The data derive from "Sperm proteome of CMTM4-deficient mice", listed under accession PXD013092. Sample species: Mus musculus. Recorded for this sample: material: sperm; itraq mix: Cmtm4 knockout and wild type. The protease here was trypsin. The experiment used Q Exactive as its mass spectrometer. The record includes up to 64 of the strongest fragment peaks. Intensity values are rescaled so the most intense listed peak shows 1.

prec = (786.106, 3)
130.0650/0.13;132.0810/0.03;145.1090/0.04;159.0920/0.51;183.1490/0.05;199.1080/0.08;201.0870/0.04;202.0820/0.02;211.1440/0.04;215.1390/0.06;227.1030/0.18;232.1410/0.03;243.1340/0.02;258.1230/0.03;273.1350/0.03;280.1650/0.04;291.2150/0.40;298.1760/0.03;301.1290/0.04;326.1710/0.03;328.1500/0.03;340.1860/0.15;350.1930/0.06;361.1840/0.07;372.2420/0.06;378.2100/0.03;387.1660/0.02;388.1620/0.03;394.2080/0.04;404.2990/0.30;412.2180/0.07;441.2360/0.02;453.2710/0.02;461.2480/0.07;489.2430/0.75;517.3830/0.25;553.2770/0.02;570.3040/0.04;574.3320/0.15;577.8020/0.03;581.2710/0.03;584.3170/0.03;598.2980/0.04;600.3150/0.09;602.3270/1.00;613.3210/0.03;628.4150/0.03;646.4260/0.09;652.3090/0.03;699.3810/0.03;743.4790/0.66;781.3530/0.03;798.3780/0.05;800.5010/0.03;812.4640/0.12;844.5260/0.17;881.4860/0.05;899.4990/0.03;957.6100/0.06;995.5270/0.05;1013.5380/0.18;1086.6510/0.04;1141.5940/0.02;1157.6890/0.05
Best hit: (itraq4)-SEQIPLSNWAELTPELLK(itraq4), probability 99%
Molecular formula: C102[13C]6H174N24[15N]2O32 | Explained intensity: 90% | Protein: Ropporin-1 (Ropn1, Q9ESG2) | Position in protein: 56-73 | Taxon: Mus musculus | Observed mass: 2355.296 Da | Order not shown by the fragments: none
Fragment assignments: intact tag = 145.1090, imm(W) = 159.0920, internal IP-CO = 183.1490, internal TP = 199.1080, internal AE = 201.0870, internal SN = 202.0820, internal IP = 211.1440, internal LT = 215.1390, internal PE = 227.1030, b1 = 232.1410, internal EL = 243.1340, internal WA = 258.1230, internal NW-CO = 273.1350, internal PLS-H2O = 280.1650, y1 = 291.2150, internal PLS = 298.1760, internal NW = 301.1290, internal TPE = 328.1500, internal PEL = 340.1860, b2 = 361.1840, y5(2+) = 372.2420, internal WAE = 387.1660, internal SNW = 388.1620, y2 = 404.2990, internal PLSN = 412.2180, internal ELTP = 441.2360, internal PELL = 453.2710, a3 = 461.2480, b3 = 489.2430, y3 = 517.3830, a4 = 574.3320, b4-H2O = 584.3170, internal PLSNW = 598.2980, b4 = 602.3270, y4-H2O = 628.4150, y4 = 646.4260, b5 = 699.3810, y5 = 743.4790, b6 = 812.4640, y6 = 844.5260, b7-H2O = 881.4860, b7 = 899.4990, y7 = 957.6100, b8-H2O = 995.5270, b8 = 1013.5380, y8 = 1086.6510, y9 = 1157.6890